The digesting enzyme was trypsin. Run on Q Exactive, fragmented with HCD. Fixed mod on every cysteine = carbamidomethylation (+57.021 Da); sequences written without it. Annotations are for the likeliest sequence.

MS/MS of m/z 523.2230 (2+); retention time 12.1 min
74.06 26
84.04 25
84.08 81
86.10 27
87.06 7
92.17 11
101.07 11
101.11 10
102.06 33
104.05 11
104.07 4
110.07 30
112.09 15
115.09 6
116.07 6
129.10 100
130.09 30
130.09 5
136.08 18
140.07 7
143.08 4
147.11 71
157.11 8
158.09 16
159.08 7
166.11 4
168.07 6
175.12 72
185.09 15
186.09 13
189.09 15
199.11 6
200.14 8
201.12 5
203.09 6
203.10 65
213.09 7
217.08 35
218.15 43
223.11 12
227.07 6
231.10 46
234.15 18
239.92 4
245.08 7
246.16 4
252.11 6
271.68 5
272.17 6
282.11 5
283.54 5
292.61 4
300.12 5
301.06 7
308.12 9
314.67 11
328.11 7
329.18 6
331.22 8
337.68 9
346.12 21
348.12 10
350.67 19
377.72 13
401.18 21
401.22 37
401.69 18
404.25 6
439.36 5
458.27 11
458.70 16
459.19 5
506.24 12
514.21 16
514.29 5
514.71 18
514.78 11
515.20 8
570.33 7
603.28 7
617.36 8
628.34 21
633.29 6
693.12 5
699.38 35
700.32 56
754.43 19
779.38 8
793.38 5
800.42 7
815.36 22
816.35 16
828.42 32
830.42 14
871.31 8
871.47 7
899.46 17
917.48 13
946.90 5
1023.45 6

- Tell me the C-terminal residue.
  The residue is arginine (R).

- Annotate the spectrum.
  - 175.12: y1 +R
- 401.22: y3 +PE
- 603.28: y5 +SD
- 700.32: y6 +P
- 350.67: y6++
- 815.36: y7 +D
- 231.10: b2 +TE
- 346.12: b3 +D
- 157.11: y1-H2O
- 158.09: y1-NH3
- 213.09: b2-H2O
- 328.11: b3-H2O
- 74.06: a1
- 203.10: a2
- 514.21: prec-H2O++
- 514.71: prec-NH3++
- 282.11: DPS-H2O internal
- 300.12: DPS internal
- 84.04: imm E-H2O
- 102.06: imm E
- 112.09: imm R-NH3

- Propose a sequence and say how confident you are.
  TEDPSDPER - fairly high

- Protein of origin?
  Ryanodine receptor 2 (Ryr2, E9Q401), residues 3537 to 3545.

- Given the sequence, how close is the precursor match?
  Error -4.3 ppm vs. calculated m/z 523.2253.